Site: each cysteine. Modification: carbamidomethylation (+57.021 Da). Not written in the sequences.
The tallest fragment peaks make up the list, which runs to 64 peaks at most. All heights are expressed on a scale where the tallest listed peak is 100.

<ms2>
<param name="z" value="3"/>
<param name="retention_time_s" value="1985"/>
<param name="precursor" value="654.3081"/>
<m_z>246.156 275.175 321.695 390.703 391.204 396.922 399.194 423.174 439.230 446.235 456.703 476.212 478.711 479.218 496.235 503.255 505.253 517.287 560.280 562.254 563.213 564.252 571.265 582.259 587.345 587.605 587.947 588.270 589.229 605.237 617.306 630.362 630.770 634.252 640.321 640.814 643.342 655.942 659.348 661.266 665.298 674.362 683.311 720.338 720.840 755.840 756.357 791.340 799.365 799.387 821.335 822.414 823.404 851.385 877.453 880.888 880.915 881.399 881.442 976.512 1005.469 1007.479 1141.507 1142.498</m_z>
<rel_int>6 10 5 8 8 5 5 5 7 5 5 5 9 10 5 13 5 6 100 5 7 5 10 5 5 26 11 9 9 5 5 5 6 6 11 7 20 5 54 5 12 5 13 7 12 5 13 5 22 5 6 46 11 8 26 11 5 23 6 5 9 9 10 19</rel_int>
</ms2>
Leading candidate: SLYSACSSEVPHGPVDQK (confident)
Chemical formula: C83H129N23O30S; Precursor error: +1.4 ppm; Explained intensity: 24%; Protein match: BAG family molecular chaperone regulator 2 (BAG2, O95816); Protein positions: 137-154; Protein's organism: Homo sapiens; Precursor neutral mass: 1959.902 Da; Stretches of unproven order: S1-L2, S7-E9, G13-D16, Q17-K18
Identified fragments:
ion	m/z
y(2)	275.18
y(6)	643.34
y(7)++	390.70
y(8)	877.45
y(8)++	439.23
y(9)	976.51
y(12)++	640.32
y(13)++	720.34
y(14)++	755.84
y(15)++	799.37
y(16)++	880.89
y(16)+++	587.61
y(7)++ iso1	391.20
y(13)++ iso1	720.84

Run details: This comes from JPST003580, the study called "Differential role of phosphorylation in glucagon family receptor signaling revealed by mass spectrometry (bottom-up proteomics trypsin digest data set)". Origin (species): Homo sapiens. The sample: strain: FreeStyle 293-F; material: cells; treatment: vehicle (DMSO); time: 10 min. The digest was prepared with trypsin.